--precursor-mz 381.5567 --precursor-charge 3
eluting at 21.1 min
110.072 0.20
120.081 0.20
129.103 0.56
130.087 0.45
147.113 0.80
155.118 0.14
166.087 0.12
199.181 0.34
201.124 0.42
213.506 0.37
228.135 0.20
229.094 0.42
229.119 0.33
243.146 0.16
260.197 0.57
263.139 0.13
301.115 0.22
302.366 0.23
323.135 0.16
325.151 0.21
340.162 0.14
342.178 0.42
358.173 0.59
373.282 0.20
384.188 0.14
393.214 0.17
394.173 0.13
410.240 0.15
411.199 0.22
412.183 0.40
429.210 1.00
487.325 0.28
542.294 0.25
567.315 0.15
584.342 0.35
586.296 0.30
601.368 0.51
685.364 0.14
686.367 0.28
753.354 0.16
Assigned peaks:
429.210 b(4)
147.113 y(1)
358.173 b(3)
260.197 y(2)
129.103 y(1)-H2O
601.368 y(5)
130.087 y(1)-NH3
229.094 NN internal
342.178 LNN internal
412.183 b(4)-NH3
584.342 y(5)-NH3
487.325 y(4)
542.294 b(5)
301.115 NDA internal
411.199 b(4)-H2O
373.282 y(3)
228.135 LN internal
753.354 b(7)-NH3
243.146 b(2)
340.162 b(3)-H2O
263.139 b(5)-NH3++
Best hit: KNDALNNLIK
Reliability: 99%
Runners-up: none
Modifications: none
Theoretical neutral mass: 1141.6455 Da
Mass error: +2.4 ppm
Matched intensity: 66%
Bonds covered: 8 of 9
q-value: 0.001
From protein: ATP synthase subunit delta (atpH, Q5ZR98)
Residues: 72-81
Protein's organism: Legionella pneumophila

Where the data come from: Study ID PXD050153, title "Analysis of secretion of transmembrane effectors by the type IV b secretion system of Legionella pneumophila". Sample from Legionella pneumophila. Digestion was done with trypsin. Spectra were recorded on Q Exactive using HCD fragmentation.